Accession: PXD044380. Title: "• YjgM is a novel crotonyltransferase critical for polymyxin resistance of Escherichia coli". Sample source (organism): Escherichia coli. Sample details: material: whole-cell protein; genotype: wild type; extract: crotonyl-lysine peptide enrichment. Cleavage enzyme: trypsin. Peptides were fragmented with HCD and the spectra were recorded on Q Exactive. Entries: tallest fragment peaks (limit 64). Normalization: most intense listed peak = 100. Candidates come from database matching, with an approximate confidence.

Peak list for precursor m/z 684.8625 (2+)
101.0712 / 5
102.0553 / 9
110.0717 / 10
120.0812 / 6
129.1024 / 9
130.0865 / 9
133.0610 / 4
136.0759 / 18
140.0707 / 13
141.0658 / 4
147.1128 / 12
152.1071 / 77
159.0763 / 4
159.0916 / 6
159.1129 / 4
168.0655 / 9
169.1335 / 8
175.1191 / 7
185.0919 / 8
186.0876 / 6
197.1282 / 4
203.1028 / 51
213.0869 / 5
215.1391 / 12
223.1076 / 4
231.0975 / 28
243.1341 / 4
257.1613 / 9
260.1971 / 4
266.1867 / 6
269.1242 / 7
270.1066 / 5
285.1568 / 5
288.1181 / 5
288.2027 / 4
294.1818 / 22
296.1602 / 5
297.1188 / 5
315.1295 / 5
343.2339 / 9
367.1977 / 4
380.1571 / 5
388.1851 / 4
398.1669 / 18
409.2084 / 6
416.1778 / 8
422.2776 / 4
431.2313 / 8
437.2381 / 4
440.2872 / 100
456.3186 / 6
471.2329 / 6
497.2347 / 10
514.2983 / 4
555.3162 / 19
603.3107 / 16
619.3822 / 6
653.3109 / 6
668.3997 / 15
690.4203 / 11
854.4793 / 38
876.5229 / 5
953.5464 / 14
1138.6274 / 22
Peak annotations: 147.1128 is y1 +K; 343.2339 is y2 +K[Crotonyl]; 440.2872 is y3 +P; 555.3162 is y4 +D; 668.3997 is y5 +L; 854.4793 is y6 +W; 953.5464 is y7 +V; 1138.6274 is y10 +GGA; 231.0975 is b2 +TE; 288.1181 is b3 +G; 416.1778 is b5 +GA; 129.1024 is y1-H2O; 130.0865 is y1-NH3; 422.2776 is y3-H2O; 213.0869 is b2-H2O; 270.1066 is b3-H2O; 398.1669 is b5-H2O; 497.2347 is b6-H2O; 203.1028 is a2; 388.1851 is a5; 186.0876 is int. GGA; 266.1867 is int. PK[Crotonyl]-CO; 285.1568 is int. GGAV; 294.1818 is int. PK[Crotonyl]; 315.1295 is int. EGGA; 409.2084 is int. DPK[Crotonyl]; 102.0553 is immonium E; 159.0916 is immonium W
Suggested sequence: TEGGAVWLDPK[Crotonyl]K 0.99
Modifications: crotonylation on K11; Monoisotopic mass: 1367.7085 Da; Matched intensity: 59%; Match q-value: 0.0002; Order not shown by the fragments: T1-E2, G4-A5